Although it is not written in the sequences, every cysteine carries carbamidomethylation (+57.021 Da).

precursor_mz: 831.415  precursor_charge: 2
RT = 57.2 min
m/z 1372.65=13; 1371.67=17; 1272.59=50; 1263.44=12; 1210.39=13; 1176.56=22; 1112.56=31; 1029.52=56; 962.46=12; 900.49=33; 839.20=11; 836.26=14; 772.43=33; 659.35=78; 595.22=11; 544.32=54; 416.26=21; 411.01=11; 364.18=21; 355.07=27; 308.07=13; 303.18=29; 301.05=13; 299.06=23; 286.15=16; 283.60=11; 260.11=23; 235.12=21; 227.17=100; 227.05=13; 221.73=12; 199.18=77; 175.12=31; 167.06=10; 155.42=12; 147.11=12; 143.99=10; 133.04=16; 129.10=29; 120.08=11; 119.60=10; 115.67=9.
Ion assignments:
| m/z | ion |
|---|---|
| 175.12 | y(1)+ |
| 303.18 | y(2)+ |
| 416.26 | y(3)+ |
| 544.32 | y(4)+ |
| 659.35 | y(5)+ |
| 772.43 | y(6)+ |
| 900.49 | y(7)+ |
| 1029.52 | y(8)+ |
| 1176.56 | y(9)+ |
| 227.17 | b(2)+ |
| 286.15 | y(2)-NH3+ |
| 1112.56 | y(9)-CH4SO+ |
| 1371.67 | y(11)-CH4SO+ |
| 199.18 | a(2)+ |
| 260.11 | VC internal |
| 308.07 | CM[Oxidation] internal |
| 133.04 | Imm-C(cam) |
Plausible peptides:
* ILVCM[Oxidation]EQIDQLQR, 0.99
Molecular formula: C69H120N20O23S2; Monoisotopic mass: 1660.8277 Da; Share of listed intensity explained: 62%; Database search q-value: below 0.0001; Source protein: Uncharacterized protein (NITMOv2_0848, A0A0K2G8J3); Location: 111-123; Stretches of unproven order: V3-C4

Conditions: This sample is of Nitrospira moscoviensis origin. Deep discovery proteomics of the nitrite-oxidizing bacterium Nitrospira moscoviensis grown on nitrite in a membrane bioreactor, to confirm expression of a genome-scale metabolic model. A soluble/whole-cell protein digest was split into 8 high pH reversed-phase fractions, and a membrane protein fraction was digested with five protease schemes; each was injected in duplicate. Sample conditions: run type: fraction series; strain: M-1; genome: NZ_CP011801.1; material: cells; medium: NOB mineral salts medium with nitrite; setting: membrane bioreactor, steady state; extract: soluble protein fraction, high pH reversed-phase fractionated; fraction: high pH fraction 6. The proteins were cleaved with trypsin. Mass spectrometer: Q Exactive.